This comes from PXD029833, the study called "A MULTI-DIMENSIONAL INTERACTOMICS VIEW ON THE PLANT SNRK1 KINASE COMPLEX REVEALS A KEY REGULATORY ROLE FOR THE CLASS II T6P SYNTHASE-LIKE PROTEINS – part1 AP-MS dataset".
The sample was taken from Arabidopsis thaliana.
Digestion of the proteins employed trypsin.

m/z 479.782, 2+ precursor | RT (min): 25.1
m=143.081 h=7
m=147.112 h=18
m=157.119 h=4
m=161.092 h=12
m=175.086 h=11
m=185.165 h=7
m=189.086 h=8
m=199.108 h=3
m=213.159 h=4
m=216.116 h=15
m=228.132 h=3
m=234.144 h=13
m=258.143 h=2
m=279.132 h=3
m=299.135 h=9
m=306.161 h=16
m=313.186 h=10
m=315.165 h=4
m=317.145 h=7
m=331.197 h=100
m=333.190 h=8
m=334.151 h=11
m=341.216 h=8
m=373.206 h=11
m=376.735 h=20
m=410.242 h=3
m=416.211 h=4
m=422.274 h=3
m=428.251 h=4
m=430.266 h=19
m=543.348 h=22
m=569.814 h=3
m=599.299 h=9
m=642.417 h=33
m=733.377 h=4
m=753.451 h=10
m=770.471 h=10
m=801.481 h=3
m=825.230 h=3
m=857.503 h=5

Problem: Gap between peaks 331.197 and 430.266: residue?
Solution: Subtraction gives 99.069, which matches the residue mass of valine (V) (99.068).

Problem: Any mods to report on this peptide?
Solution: None.

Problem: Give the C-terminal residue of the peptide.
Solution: That is lysine (K).

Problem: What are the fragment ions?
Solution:
147.112: y_1 +K
234.144: y_2 +S
331.197: y_3 +P
430.266: y_4 +V
543.348: y_5 +L
642.417: y_6 +V
770.471: y_7 +Q
857.503: y_8 +S
189.086: b_2 +TS
317.145: b_3 +Q
416.211: b_4 +V
313.186: y_3-H2O
753.451: y_7-NH3
376.735: y_7-H2O^2
299.135: b_3-H2O
161.092: a_2
185.165: internal VL-CO
213.159: internal VL
228.132: internal QV
315.165: internal SQV
341.216: internal QVL
428.251: internal SQVL

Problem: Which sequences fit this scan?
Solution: TSQVLVPSK - firm, 99%

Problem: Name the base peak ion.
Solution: m/z 331.197 corresponds to y_3, i.e. the last 3 residues (PSK), charge 1+.

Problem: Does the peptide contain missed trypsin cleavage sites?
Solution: No site was missed.